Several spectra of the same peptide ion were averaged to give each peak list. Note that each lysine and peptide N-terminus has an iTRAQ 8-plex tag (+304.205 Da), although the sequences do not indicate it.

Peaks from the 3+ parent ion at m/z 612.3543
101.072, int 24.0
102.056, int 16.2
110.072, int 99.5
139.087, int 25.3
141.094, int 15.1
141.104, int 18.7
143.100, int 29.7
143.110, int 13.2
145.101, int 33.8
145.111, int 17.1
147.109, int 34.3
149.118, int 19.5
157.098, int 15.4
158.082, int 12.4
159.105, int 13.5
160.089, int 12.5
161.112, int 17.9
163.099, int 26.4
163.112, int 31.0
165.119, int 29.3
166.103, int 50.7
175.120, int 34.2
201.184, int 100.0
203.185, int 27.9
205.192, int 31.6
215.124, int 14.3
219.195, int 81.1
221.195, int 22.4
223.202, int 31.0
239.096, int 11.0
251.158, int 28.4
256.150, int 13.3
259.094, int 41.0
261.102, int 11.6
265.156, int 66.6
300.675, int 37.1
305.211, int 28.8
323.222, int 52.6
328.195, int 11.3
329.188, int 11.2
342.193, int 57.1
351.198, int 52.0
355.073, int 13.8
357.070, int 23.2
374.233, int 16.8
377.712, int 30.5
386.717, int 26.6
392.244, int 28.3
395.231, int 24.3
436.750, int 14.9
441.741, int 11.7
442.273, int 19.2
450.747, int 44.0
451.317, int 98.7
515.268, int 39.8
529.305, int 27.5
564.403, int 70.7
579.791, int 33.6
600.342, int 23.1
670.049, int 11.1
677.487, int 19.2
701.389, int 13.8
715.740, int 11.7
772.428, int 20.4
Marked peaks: 451.317 is y1 +K | 564.403 is y2 +L | 677.487 is y3 +I | 392.244 is b1 +S | 529.305 is b2 +H | 265.156 is b2++ | 600.342 is b3 +A | 300.675 is b3++ | 701.389 is b4 +T | 351.198 is b4++ | 772.428 is b5 +A | 386.717 is b5++ | 450.747 is b6++ +Q | 515.268 is b7++ +E | 579.791 is b8++ +E | 256.150 is b2-H2O++ | 342.193 is b4-H2O++ | 377.712 is b5-H2O++ | 441.741 is b6-H2O++ | 259.094 is EE internal | 101.072 is imm Q | 102.056 is imm E | 110.072 is imm H | 305.211 is whole tag
Proposed peptide: SHATAQEEILK
Confidence: 0.99
Mods: only the fixed ones
Formula: C66[13C]14H135N21[15N]2O25
Theoretical neutral mass: 1834.0410 Da
Bonds covered: 10 of 10
Protein match: RNA polymerase sigma factor RpoD (rpoD, P00579)

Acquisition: The sample derives from Escherichia coli. The technique used to fragment the peptides was HCD.